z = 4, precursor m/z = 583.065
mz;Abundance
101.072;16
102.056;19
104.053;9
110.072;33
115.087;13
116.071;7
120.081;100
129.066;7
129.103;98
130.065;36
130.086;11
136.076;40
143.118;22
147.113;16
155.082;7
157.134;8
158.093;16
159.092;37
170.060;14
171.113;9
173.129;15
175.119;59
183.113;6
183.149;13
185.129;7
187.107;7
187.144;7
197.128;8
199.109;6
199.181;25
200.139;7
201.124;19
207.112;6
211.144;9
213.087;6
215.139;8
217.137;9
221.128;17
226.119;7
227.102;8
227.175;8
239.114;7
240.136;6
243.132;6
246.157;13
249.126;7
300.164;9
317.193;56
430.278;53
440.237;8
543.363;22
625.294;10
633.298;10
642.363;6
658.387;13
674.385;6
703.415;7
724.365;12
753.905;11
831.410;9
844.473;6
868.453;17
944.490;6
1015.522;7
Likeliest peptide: KKLGEFFQTKYDWDLLAAR, 99%
Mods: none | Molecular formula: C110H165N27O29 | Monoisotopic mass: 2328.2267 Da | Share of listed intensity explained: 60% | Bond coverage: 9 of 18 | Source protein: 116 kDa U5 small nuclear ribonucleoprotein component (EFTUD2, Q15029)
Matched peaks:
101.072: imm. Q
102.056: imm. E
120.081: imm. F
129.103: b2^2
136.076: imm. Y
143.118: internal LG-CO
157.134: internal LA-CO
158.093: y1-NH3
159.092: imm. W
171.113: internal LG
175.119: y1
185.129: internal LA
199.181: internal LL-CO
227.175: internal LL
246.157: y2
300.164: y3-NH3
317.193: y3
430.278: y4
543.363: y5
658.387: y6
703.415: b6
844.473: y7

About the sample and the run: Derived from Homo sapiens. The proteins underwent trypsin digestion. Method used for fragmentation: HCD.